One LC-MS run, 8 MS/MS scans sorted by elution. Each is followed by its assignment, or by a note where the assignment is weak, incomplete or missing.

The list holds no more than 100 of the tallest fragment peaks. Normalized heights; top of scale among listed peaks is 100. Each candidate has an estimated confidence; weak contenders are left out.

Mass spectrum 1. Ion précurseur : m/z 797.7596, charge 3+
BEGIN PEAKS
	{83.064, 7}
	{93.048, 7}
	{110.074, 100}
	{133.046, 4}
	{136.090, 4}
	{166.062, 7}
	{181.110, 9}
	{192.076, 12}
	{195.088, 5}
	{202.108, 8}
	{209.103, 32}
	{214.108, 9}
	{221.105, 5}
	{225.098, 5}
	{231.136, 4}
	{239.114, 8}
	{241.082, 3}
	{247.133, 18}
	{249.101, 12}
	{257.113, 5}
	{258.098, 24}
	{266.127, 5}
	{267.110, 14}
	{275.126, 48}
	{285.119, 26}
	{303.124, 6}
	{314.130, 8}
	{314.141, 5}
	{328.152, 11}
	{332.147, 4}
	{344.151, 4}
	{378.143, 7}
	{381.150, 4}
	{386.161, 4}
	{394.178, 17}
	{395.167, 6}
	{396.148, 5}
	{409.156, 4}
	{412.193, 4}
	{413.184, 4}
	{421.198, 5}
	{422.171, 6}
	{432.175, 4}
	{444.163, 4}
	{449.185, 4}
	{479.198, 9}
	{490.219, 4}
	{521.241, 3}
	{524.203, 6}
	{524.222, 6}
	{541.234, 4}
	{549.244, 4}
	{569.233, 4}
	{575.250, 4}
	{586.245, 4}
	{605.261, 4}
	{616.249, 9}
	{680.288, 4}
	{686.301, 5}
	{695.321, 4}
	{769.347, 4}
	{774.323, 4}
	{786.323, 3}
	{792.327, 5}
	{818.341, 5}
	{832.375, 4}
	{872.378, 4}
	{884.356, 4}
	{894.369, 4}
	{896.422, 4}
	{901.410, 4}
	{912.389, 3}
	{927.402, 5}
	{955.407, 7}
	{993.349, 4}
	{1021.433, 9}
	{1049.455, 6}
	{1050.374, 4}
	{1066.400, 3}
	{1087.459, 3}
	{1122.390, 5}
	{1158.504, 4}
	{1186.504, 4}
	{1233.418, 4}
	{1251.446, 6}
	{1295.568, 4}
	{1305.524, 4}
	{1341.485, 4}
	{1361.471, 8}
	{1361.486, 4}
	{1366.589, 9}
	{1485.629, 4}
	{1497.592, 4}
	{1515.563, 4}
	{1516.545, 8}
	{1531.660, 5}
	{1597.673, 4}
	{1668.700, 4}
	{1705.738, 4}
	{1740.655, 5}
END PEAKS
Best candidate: unidentified

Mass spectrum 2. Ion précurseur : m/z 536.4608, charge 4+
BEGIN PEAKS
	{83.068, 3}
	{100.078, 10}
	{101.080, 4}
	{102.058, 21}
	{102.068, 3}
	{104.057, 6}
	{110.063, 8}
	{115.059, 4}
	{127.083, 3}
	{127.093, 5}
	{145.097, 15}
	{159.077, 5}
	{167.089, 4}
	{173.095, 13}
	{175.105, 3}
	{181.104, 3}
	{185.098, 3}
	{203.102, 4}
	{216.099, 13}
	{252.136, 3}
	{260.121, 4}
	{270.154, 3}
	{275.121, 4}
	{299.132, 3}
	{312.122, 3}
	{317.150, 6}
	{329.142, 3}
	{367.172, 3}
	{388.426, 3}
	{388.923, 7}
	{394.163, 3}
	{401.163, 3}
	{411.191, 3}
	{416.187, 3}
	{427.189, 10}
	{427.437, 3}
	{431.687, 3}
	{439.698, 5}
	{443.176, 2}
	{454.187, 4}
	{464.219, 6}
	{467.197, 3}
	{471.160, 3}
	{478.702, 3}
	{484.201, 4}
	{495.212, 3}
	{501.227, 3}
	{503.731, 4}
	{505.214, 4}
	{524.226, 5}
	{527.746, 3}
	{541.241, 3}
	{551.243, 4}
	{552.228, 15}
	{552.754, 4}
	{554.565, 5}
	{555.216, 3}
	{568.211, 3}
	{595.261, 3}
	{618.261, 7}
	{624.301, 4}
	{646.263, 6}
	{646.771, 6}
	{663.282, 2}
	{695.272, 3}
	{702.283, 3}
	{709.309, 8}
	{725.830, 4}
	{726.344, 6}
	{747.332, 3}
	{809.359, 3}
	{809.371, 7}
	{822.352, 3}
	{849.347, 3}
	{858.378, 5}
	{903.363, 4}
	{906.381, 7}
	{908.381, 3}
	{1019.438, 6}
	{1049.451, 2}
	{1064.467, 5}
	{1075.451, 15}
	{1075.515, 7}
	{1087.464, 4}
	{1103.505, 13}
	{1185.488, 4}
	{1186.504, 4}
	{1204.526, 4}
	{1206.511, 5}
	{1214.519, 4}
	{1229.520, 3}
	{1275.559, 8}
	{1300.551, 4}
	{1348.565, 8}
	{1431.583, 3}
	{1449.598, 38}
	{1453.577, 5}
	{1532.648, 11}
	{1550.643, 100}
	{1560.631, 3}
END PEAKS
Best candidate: unknown

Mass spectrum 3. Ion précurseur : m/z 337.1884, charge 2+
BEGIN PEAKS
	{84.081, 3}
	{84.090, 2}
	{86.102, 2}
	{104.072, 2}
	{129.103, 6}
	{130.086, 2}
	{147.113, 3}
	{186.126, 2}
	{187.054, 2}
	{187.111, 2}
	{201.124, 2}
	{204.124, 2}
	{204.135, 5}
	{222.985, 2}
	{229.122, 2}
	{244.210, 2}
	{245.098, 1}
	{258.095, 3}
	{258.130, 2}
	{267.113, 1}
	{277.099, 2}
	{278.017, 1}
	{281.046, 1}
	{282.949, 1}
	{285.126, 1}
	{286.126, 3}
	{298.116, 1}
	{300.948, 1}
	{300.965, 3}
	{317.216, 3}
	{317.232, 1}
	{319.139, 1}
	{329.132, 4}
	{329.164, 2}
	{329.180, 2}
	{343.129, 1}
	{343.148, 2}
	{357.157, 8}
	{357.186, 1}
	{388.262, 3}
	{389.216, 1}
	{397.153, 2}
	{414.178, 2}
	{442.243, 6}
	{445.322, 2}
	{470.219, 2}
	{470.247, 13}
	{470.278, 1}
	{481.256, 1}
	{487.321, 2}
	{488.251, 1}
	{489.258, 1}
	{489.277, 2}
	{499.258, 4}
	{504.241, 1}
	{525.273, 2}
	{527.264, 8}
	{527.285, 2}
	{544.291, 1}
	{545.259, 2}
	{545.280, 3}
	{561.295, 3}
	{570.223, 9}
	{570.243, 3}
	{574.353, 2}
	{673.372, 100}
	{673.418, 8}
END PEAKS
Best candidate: no peptide assigned

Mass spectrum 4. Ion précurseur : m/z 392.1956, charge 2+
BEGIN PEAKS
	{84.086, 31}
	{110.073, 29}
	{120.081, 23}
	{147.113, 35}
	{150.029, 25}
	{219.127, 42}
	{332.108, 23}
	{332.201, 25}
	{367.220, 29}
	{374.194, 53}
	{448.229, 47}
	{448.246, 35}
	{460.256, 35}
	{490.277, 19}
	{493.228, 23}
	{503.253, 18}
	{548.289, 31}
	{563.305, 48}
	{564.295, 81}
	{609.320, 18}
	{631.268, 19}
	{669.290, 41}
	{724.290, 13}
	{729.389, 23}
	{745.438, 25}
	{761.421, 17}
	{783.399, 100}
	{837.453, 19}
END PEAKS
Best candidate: unassigned

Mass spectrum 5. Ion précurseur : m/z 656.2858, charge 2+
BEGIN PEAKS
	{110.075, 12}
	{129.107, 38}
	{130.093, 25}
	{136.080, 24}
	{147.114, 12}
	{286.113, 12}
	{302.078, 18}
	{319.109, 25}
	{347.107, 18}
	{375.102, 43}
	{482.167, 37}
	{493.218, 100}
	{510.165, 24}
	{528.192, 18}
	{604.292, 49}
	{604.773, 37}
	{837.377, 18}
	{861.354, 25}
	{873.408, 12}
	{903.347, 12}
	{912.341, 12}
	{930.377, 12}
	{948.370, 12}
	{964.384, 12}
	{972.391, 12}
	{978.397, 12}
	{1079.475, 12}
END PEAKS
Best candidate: no confident match

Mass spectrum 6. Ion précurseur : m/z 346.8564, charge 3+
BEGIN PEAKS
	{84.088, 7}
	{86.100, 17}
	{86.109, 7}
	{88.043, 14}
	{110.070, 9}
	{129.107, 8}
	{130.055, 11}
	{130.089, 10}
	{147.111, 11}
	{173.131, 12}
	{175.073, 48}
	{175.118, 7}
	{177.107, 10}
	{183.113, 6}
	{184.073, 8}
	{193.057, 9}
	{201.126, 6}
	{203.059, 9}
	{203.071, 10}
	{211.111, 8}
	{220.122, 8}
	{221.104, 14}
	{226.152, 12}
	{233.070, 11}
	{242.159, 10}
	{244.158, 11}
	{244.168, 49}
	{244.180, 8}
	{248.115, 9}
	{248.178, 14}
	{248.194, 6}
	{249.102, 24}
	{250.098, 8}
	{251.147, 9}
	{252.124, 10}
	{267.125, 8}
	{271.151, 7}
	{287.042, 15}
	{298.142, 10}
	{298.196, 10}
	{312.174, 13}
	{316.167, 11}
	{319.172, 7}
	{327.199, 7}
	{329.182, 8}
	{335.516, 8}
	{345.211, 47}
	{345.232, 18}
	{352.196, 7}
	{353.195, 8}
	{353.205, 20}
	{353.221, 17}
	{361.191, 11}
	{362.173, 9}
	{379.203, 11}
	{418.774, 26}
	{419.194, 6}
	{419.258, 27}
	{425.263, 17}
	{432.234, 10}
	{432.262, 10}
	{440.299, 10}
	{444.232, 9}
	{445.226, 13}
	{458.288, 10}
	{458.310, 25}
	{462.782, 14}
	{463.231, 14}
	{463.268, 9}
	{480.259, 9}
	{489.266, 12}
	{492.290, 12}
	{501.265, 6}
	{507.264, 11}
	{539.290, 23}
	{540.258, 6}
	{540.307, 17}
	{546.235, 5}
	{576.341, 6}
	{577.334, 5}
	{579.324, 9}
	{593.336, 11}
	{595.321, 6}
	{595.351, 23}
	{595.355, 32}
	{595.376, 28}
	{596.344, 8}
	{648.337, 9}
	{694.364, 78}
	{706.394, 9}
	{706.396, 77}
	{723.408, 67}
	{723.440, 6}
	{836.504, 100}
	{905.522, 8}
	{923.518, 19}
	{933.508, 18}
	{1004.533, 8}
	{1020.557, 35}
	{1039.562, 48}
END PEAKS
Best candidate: DSIQHITPK, 0.95
Calculated mass: 1037.5506 Da
Error: -3.1 ppm
Explained intensity: 36%
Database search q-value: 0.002
Order not shown by the fragments: none
Fragment ions: 147.111 -> y1; 244.168 -> y2; 345.211 -> y3; 458.288 -> y4; 595.355 -> y5; 723.408 -> y6; 836.504 -> y7; 923.518 -> y8; 694.364 -> b6; 226.152 -> y2-H2O; 327.199 -> y3-H2O; 577.334 -> y5-H2O; 706.394 -> y6-NH3; 353.205 -> y6-H2O(2+); 905.522 -> y8-H2O; 298.142 -> b3-H2O; 175.073 -> a2; 329.182 -> internal-SIQ; 352.196 -> internal-HIT; 492.290 -> internal-IQHI; 110.070 -> Imm-H

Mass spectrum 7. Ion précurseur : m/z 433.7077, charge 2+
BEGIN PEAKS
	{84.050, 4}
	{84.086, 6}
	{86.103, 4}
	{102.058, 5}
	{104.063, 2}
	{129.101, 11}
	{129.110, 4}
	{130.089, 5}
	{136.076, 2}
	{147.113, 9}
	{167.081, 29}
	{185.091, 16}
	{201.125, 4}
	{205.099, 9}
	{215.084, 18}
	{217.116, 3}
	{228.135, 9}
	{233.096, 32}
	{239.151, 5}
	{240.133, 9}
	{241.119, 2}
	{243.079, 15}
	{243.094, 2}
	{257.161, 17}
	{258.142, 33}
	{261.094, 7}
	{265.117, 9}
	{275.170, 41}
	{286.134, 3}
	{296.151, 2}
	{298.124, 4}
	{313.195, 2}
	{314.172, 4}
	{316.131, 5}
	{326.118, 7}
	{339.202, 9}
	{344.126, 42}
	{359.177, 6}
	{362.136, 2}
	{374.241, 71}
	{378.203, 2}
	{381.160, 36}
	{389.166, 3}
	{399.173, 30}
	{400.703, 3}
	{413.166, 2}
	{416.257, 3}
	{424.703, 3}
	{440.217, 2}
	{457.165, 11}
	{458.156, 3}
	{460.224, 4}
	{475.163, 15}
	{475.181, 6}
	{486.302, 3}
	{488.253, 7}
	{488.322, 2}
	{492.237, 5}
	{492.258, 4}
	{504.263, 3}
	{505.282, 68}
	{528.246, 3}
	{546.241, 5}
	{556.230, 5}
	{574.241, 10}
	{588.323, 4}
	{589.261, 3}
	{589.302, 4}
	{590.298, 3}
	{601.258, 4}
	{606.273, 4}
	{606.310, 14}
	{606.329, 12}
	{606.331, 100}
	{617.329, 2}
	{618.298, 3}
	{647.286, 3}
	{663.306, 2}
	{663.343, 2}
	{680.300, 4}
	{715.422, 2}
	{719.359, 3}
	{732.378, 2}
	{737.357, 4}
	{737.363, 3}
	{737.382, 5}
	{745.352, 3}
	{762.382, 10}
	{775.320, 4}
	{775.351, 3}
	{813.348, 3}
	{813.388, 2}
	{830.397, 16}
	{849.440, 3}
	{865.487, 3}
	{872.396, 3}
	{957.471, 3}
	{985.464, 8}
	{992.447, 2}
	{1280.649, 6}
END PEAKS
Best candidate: EMTMVQK, 0.98
Calculated mass: 865.4038 Da
Error: -3.4 ppm
Explained intensity: 45%
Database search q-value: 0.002
Order not shown by the fragments: none
Fragment ions: 147.113 -> y1; 275.170 -> y2; 374.241 -> y3; 505.282 -> y4; 606.329 -> y5; 737.363 -> y6; 261.094 -> b2; 362.136 -> b3; 129.101 -> y1-H2O; 130.089 -> y1-NH3; 257.161 -> y2-H2O; 258.142 -> y2-NH3; 488.253 -> y4-NH3; 588.323 -> y5-H2O; 589.302 -> y5-NH3; 719.359 -> y6-H2O; 243.079 -> b2-H2O; 344.126 -> b3-H2O; 475.163 -> b4-H2O; 574.241 -> b5-H2O; 233.096 -> a2; 424.703 -> precursor-H2O(2+); 228.135 -> internal-VQ; 359.177 -> internal-MVQ; 460.224 -> internal-TMVQ

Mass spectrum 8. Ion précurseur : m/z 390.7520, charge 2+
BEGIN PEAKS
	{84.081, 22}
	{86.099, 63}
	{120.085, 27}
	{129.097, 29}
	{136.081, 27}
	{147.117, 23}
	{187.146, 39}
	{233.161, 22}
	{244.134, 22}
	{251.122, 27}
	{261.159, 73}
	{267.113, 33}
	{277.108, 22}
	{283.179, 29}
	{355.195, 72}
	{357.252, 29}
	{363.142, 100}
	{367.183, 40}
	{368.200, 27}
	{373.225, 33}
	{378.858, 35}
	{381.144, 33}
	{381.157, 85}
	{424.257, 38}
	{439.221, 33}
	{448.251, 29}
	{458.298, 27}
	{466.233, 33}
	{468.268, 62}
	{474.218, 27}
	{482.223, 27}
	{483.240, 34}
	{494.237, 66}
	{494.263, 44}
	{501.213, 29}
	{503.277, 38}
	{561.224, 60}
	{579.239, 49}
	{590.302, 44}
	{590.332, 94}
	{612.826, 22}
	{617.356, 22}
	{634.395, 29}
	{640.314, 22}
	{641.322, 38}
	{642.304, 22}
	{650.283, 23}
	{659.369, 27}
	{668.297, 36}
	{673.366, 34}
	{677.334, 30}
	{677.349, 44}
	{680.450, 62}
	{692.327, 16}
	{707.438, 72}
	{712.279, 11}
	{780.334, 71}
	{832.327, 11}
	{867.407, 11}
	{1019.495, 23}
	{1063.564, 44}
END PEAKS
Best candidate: unassigned

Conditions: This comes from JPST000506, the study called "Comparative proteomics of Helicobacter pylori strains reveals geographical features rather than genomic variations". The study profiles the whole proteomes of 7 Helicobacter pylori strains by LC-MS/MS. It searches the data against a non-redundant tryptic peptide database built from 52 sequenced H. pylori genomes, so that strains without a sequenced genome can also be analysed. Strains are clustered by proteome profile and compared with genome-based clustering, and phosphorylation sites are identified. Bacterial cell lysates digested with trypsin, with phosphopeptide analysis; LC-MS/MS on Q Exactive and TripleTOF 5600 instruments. The peptides result from digestion with trypsin.